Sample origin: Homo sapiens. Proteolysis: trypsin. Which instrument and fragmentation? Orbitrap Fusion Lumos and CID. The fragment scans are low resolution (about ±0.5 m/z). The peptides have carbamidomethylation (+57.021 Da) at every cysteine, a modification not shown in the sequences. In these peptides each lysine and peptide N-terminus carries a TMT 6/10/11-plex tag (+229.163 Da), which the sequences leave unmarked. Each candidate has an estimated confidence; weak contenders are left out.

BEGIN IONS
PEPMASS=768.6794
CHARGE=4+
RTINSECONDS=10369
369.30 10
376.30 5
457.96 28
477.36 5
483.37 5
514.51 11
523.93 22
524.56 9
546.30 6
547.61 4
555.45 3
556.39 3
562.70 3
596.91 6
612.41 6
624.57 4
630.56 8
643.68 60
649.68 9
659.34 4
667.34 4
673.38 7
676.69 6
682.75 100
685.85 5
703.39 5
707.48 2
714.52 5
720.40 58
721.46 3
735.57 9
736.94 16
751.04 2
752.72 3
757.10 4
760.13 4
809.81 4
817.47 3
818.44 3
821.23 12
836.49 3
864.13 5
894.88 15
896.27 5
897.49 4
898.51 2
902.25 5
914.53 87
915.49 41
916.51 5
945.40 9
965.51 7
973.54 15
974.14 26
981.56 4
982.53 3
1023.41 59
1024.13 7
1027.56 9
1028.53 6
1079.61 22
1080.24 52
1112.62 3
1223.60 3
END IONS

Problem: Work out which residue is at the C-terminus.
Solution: Arginine [R].

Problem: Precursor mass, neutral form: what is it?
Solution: The m/z less the proton mass (1.00728), all multiplied by 4, is 3070.688 Da.

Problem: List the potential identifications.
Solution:
#1 ASTSLKPPTADLFTGVLPNGYNPPR | 99%

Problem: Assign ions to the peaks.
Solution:
369.30 → y(3)+
457.96 → y(8)++
483.37 → y(4)+
514.51 → y(9)++
523.93 → b(6)++
703.39 → y(6)+
817.47 → y(7)+
821.23 → b(12)++
894.88 → b(13)++
914.53 → y(8)+
915.49 → y(8)+ isotope
945.40 → b(14)++
973.54 → b(15)++
1023.41 → b(16)++
1027.56 → y(9)+
1028.53 → y(9)+ isotope
1079.61 → b(17)++

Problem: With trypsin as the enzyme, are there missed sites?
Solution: Zero.

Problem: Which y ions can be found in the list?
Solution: y3, y4, y6, y7, y8 and y9.

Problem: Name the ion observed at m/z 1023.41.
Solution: m/z: 1023.41 | Ion: b(16)++ | Description: the first 16 residues (ASTSLKPPTADLFTGV), charge 2+